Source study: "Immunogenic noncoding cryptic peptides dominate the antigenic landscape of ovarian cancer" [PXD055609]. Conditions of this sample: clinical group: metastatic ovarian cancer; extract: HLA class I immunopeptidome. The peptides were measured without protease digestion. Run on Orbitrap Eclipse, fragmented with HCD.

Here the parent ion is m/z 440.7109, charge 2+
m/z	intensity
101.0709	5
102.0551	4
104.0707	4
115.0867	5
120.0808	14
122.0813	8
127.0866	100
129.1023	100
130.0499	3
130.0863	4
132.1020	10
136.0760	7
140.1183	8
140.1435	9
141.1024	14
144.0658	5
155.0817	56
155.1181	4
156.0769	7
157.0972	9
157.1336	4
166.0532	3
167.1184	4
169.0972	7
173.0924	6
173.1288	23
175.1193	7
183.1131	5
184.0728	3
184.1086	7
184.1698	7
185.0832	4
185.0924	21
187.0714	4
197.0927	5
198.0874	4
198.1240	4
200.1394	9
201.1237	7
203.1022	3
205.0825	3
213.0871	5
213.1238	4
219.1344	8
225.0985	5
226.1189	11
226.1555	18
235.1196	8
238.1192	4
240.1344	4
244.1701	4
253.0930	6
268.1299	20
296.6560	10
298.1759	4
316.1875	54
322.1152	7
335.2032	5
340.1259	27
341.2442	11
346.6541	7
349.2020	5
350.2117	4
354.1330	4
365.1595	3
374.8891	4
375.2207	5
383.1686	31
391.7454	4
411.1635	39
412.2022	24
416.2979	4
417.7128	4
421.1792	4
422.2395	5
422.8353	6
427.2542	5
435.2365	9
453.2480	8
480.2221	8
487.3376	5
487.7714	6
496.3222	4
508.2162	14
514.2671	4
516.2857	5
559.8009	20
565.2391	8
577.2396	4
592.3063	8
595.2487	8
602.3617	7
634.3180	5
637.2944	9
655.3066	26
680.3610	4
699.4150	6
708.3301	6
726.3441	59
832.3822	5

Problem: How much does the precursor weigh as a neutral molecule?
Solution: Result 879.407 Da; calc: (m/z − 1.00728) × 2.

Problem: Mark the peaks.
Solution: 132.10 y1 +L; 219.13 y2 +S; 316.19 y3 +P; 453.25 y4 +H; 655.31 y6 +SD; 726.34 y7 +A; 412.20 y8^2 +P; 155.08 b2 +GP; 226.12 b3 +A; 565.24 b6 +SDH; 201.12 y2-H2O; 298.18 y3-H2O; 435.24 y4-H2O; 637.29 y6-H2O; 708.33 y7-H2O; 127.09 a2; 198.12 a3; 322.12 int SDH-H2O; 340.13 int SDH; 411.16 int ASDH; 508.22 int PASDH

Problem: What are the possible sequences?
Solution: GPASDHPSL
ID confidence: secure

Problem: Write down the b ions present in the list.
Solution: b2, b3 and b6.

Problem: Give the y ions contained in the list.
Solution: y1, y2, y3, y4, y6, y7 and y8.

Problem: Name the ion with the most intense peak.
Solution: Peak m/z 127.0866 -> a2: the first 2 residues (GP), charge 1+, minus CO.

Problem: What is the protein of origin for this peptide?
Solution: Protein GREB1 (GREB1, Q4ZG55), residues 258 to 266.